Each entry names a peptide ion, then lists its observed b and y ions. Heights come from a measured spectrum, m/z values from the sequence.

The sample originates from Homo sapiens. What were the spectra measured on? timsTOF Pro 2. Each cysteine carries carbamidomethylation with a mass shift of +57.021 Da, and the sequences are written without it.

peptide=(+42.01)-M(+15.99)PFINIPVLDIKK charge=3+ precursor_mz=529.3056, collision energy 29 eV
616.403, int 100 = y5
503.319, int 28 = y4
308.705, int 14 = y5 2+
388.292, int 14 = y3
358.239, int 11 = y6 2+
661.301, int 10 = b5
871.438, int 7 = b7
720.402, int 7 = b12 2+
715.471, int 6 = y6

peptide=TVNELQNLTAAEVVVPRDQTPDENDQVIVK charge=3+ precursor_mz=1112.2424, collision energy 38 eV
444.209, int 100 = b4
877.439, int 88 = y15 2+
685.352, int 83 = b6
1090.563, int 81 = y19 2+
1026.042, int 75 = y18 2+
976.508, int 72 = y17 2+
1126.082, int 67 = y20 2+
458.334, int 66 = y4
926.974, int 64 = y16 2+
1156.584, int 55 = y10
912.479, int 52 = b8
1389.717, int 48 = y25 2+
1510.780, int 44 = y27 2+
557.293, int 42 = b5
1581.848, int 40 = b15
1268.666, int 36 = y23 2+

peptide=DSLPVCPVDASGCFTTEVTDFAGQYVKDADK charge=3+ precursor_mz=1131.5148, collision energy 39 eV
1205.547, int 100 = y22 2+
1361.121, int 86 = y25 2+
621.312, int 78 = y11 2+
316.150, int 77 = b3
413.203, int 64 = b4
1263.060, int 60 = y23 2+
512.271, int 52 = b5
512.259, int 50 = y9 2+
675.367, int 36 = y6
1054.487, int 24 = b10
672.302, int 16 = b6
1126.512, int 15 = y20 2+

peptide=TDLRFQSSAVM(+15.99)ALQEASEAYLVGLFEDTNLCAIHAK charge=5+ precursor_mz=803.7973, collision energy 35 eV
662.322, int 100 = b12 2+
468.293, int 89 = y4
782.893, int 83 = b14 2+
553.285, int 79 = b10 2+
794.893, int 74 = y14 2+
882.933, int 71 = b16 2+
1142.562, int 70 = y10
626.803, int 69 = b11 2+
844.427, int 69 = y15 2+
709.840, int 67 = y12 2+
900.969, int 67 = y16 2+
514.271, int 65 = y9 2+
1108.020, int 62 = b20 2+
926.449, int 61 = b17 2+
1226.097, int 61 = y22 2+
847.414, int 58 = b15 2+
1214.097, int 55 = b22 2+
636.306, int 54 = y11 2+
1027.535, int 52 = y9
1161.575, int 52 = y21 2+
990.970, int 48 = b18 2+
1126.057, int 48 = y20 2+
766.382, int 46 = y13 2+
1018.020, int 45 = y18 2+
539.330, int 41 = y5
718.864, int 37 = b13 2+
1323.636, int 35 = b12
1082.541, int 33 = y19 2+
1436.720, int 33 = b13
486.267, int 31 = b4
1271.605, int 31 = y11
812.445, int 26 = y7
699.361, int 24 = y6
982.501, int 24 = y17 2+
1006.495, int 22 = b9
761.394, int 22 = b6
1418.673, int 19 = y12
935.458, int 18 = b8
1588.779, int 17 = y14
848.426, int 14 = b7
1026.489, int 14 = b19 2+
1252.599, int 14 = b11
1105.564, int 11 = b10

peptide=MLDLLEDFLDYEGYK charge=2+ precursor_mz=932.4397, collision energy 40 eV
473.243, int 100 = b4
659.304, int 94 = y5
367.198, int 73 = y3
774.330, int 73 = y6
1149.510, int 72 = y9
360.159, int 68 = b3
887.415, int 63 = y7
1278.552, int 63 = y10
1391.637, int 49 = y11
1034.483, int 45 = y8
496.240, int 42 = y4
830.396, int 39 = b7
586.327, int 38 = b5
715.370, int 22 = b6

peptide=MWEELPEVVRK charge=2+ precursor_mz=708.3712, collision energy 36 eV
727.446, int 100 = y6
447.170, int 90 = b3
969.573, int 85 = y8
318.127, int 76 = b2
840.530, int 69 = y7
576.212, int 66 = b4
1284.695, int 61 = y10
1098.615, int 55 = y9
1113.529, int 43 = b9
630.393, int 41 = y5
786.349, int 36 = b6
915.392, int 35 = b7

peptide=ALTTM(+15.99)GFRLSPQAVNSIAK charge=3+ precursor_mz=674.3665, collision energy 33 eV
918.985, int 100 = y17 2+
642.375, int 74 = y12 2+
464.267, int 67 = y9 2+
817.938, int 56 = y15 2+
744.420, int 54 = y14 2+
387.224, int 53 = b4
596.313, int 50 = b11 2+
418.266, int 49 = y4
868.462, int 48 = y16 2+
830.473, int 42 = y8
286.176, int 37 = b3
631.377, int 36 = y6
894.450, int 33 = b8
802.417, int 27 = b15 2+
702.414, int 25 = y7
1014.558, int 23 = y10
927.526, int 22 = y9
1094.566, int 22 = b10
975.527, int 21 = y18 2+

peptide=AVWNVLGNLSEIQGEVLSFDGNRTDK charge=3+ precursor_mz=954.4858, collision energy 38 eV
1146.577, int 100 = y21 2+
1253.133, int 98 = y23 2+
570.303, int 78 = b5
576.786, int 65 = y10 2+
633.331, int 63 = y5
947.961, int 59 = y17 2+
1346.172, int 58 = y24 2+
1196.111, int 55 = y22 2+
690.353, int 50 = y6
1061.524, int 50 = y19 2+
471.235, int 49 = b4
1004.503, int 49 = y18 2+
1090.035, int 49 = y20 2+
719.352, int 47 = y13 2+
683.388, int 45 = b6
904.445, int 45 = y16 2+
967.536, int 42 = b9
357.192, int 35 = b3
1039.480, int 34 = y9
783.381, int 32 = y14 2+
1183.611, int 28 = b11
854.452, int 22 = b8
1152.564, int 22 = y10
952.448, int 5 = y8

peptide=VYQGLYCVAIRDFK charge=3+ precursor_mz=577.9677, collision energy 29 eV
735.382, int 100 = y12 2+
671.353, int 49 = y11 2+
565.309, int 47 = y4
586.300, int 38 = y9 2+
504.768, int 35 = y8 2+
391.198, int 32 = b3
678.393, int 30 = y5
719.861, int 30 = b12 2+
816.914, int 27 = y13 2+
749.430, int 27 = y6
448.219, int 26 = b4
263.139, int 23 = b2
848.499, int 21 = y7
1008.530, int 21 = y8
294.181, int 19 = y2
1171.593, int 12 = y9
642.842, int 10 = y10 2+

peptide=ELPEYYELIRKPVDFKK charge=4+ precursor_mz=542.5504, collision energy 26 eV
243.134, int 100 = b2
422.276, int 75 = y3
565.856, int 68 = y9 2+
914.504, int 58 = y14 2+
849.983, int 54 = y13 2+
768.451, int 39 = y12 2+
537.303, int 36 = y4